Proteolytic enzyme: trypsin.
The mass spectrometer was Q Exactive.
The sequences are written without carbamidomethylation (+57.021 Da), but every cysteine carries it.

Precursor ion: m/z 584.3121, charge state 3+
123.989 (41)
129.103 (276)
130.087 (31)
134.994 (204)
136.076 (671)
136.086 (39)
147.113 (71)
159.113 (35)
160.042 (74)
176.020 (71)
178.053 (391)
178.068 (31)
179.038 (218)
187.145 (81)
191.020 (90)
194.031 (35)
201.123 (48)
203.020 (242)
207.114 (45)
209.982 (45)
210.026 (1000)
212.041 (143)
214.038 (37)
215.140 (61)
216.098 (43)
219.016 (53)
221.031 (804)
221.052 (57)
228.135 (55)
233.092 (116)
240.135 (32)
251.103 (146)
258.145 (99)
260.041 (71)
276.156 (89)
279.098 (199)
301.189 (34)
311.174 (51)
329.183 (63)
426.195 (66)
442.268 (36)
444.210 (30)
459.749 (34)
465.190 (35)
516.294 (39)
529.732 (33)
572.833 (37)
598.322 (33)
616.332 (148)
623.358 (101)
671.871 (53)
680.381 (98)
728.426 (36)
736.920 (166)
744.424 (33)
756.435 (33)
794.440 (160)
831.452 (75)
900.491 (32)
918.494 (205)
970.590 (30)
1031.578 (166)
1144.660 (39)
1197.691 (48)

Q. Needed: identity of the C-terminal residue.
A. Lysine, symbol K.

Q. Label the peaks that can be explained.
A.
147.113 y1 +K
276.156 y2 +E
616.332 y5 +PKD
744.424 y6 +K
831.452 y7 +S
918.494 y8 +S
459.749 y8^2
1031.578 y9 +I
516.294 y9^2
1144.660 y10 +I
572.833 y10^2
623.358 y11^2 +T
680.381 y12^2 +N
736.920 y13^2 +L
794.440 y14^2 +D
279.098 b2 +YD
129.103 y1-18
130.087 y1-17
258.145 y2-18
598.322 y5-18
900.491 y8-18
671.871 b12-18^2
251.103 a2
311.174 internal LNT-18
329.183 internal LNT
442.268 internal LNTI
444.210 internal DLNT
136.076 Y immonium

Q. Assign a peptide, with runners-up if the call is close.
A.
  YDLNTIISSKPKDEK: confident

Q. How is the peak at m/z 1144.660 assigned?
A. The identity of the m/z 1144.660 peak is y10: the last 10 residues (IISSKPKDEK), charge 1+.